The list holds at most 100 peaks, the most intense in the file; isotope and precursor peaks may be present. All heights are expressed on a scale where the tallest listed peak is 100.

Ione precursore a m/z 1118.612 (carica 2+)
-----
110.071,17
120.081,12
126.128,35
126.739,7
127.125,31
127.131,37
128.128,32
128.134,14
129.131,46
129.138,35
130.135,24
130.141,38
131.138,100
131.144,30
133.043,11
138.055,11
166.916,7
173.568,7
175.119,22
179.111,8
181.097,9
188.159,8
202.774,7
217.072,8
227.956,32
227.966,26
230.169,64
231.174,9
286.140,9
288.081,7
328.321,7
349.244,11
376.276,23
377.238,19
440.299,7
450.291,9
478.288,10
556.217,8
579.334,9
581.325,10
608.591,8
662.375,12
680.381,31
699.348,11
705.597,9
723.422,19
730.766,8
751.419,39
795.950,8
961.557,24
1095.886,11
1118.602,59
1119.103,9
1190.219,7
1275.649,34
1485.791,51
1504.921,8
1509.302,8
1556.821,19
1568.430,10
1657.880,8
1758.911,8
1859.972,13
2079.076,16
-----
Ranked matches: {"[+229.1629]-FTTTAPIPTLC[+57.0215]NISLMAR": "90%"}
Modified residues: a TMT 6/10/11-plex tag on the N-terminus and carbamidomethylation on C11
Bond coverage: 7 of 17
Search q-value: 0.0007
Source protein: Lethal (3) 80Fj, isoform A (l(3)80Fj, Q7PLL6)
Position in protein: 523-540
Interpreted peaks: 131.138 tag reporter, 230.169 intact tag, 1118.602 p^2+, 1485.791 y13, 129.131 tag reporter, 751.419 b5, 130.141 tag reporter, 127.131 tag reporter, 126.128 tag reporter, 129.138 tag reporter, 1275.649 y11, 128.128 tag reporter, 127.125 tag reporter, 680.381 b4, 131.144 tag reporter, 961.557 b7, 130.135 tag reporter, 175.119 y1, 1556.821 y14, 723.422 a5, 377.238 b1, 128.134 tag reporter, 1859.972 y17, 662.375 b4-H2O, 120.081 imm. F, 133.043 imm. C(cam), 699.348 PTLC[+57.0215]NI internal, 349.244 a1, 478.288 b2, 231.174 intact tag M+1, 579.334 b3, 450.291 a2, 1119.103 p^2+ M+1, 1758.911 y16, 1657.880 y15

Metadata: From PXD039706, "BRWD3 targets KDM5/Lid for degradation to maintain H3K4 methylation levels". The material is from Drosophila melanogaster. Experimental condition: material: embryos; time: 18-24 h after egg laying; extract: anti-HA immunoprecipitation; mixed conditions: BRWD3-HA IP and Oregon-R control IP, 3 replicates each. Enzymatic digestion was performed using trypsin. Instrument: Orbitrap Fusion, HCD.